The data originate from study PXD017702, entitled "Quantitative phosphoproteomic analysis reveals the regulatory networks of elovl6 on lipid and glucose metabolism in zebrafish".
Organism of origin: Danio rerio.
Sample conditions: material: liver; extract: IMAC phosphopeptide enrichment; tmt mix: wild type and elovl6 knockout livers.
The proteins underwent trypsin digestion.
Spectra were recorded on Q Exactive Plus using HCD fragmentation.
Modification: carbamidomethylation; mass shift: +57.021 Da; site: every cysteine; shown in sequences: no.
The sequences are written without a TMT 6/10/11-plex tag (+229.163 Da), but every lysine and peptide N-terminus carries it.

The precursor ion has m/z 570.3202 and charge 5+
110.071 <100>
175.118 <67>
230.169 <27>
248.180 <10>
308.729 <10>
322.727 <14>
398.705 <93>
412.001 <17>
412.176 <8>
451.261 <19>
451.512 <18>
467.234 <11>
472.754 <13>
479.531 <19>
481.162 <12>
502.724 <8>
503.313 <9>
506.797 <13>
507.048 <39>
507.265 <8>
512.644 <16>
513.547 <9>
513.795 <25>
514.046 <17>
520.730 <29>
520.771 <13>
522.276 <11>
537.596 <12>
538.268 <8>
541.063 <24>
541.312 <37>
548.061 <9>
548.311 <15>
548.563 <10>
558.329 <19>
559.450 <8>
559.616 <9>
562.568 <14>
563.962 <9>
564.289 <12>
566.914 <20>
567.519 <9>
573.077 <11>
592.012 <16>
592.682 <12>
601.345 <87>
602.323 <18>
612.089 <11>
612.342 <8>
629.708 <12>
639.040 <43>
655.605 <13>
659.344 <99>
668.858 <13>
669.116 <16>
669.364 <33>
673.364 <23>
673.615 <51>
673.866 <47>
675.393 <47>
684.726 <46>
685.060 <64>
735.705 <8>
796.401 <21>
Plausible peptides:
#1 GKPGGEGHKHELHHGAQLDR - 0.90
Modified residues: only the fixed ones; Molecular formula: C115[13C]12H202N37[15N]3O34; Theoretical neutral mass: 2846.5621 Da; Mass error: +0.9 ppm; Matched intensity: 48%; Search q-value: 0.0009; Order not fixed by the main ion series: G1-K2, P3-K9, A16-D19
Identified fragments:
- 110.07: imm H
- 175.12: y1
- 230.17: whole tag
- 322.73: b2^2+
- 398.71: y7^2+
- 467.23: y8^2+
- 512.64: b9^3+
- 558.33: b10^3+
- 566.91: prec-NH3^5+
- 601.35: b11^3+
- 602.32: y5
- 639.04: b12^3+
- 659.34: y6
- 684.73: b13^3+
- 685.06: b13^3+ isotope
- 796.40: y7